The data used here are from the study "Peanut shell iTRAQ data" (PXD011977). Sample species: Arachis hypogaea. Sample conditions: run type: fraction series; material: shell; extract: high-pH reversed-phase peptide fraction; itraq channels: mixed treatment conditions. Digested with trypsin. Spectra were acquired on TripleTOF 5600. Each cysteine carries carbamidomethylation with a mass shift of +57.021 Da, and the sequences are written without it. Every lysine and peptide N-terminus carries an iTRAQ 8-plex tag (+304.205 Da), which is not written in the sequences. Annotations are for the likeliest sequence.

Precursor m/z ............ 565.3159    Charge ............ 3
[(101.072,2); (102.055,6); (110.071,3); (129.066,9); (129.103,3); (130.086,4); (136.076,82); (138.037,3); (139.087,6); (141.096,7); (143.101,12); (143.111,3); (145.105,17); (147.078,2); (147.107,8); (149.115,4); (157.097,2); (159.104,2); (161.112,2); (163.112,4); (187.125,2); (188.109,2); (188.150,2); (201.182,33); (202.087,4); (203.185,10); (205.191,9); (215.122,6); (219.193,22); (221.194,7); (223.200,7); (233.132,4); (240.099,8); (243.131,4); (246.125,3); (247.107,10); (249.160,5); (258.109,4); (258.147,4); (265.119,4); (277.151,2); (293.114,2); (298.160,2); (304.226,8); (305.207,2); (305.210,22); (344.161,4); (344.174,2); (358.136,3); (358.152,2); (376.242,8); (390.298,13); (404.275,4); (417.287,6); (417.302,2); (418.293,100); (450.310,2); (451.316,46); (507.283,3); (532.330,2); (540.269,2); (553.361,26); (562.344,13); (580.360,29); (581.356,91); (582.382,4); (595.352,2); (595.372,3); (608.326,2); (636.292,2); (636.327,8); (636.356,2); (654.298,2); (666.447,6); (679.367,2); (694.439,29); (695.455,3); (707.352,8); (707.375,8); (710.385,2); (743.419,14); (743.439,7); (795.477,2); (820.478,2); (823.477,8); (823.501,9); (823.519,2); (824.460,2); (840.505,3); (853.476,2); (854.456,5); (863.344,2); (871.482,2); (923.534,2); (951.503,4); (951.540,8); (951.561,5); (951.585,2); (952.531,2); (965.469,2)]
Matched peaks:
418.293,b1
581.356,b2
136.076,Y immonium
451.316,y1
694.439,b3
580.360,y2
553.361,a2
305.210,cleaved tag
743.419,y3
562.344,y2-H2O
390.298,a1
823.477,b4
240.099,int EQ-H2O
951.540,b5
102.055,E immonium
666.447,a3
249.160,int YI-CO
854.456,y4-NH3
258.109,int EQ
265.119,int YE-CO
243.131,int IE
101.072,Q immonium
871.482,y4
795.477,a4
853.476,y4-H2O
277.151,int YI
293.114,int YE
952.531,b5 iso1
923.534,a5
Rank 1: LYIEQYEK (confidence 99%)
Mods: only the fixed ones | Elemental formula: C65[13C]14H124N16[15N]2O22 | Theoretical neutral mass: 1692.9548 Da | Mass error: -17.1 ppm | Explained intensity: 60% | Cleavages seen: 7 of 7 | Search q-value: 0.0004 | From protein: phosphoglucomutase (alpha-D-glucose-1,6-bisphosphate-dependent) (Ahy_A05g022320, A0A444Z2W0) | Organism: Arachis hypogaea | Measured neutral mass: 1692.926 Da | Order not shown by the fragments: none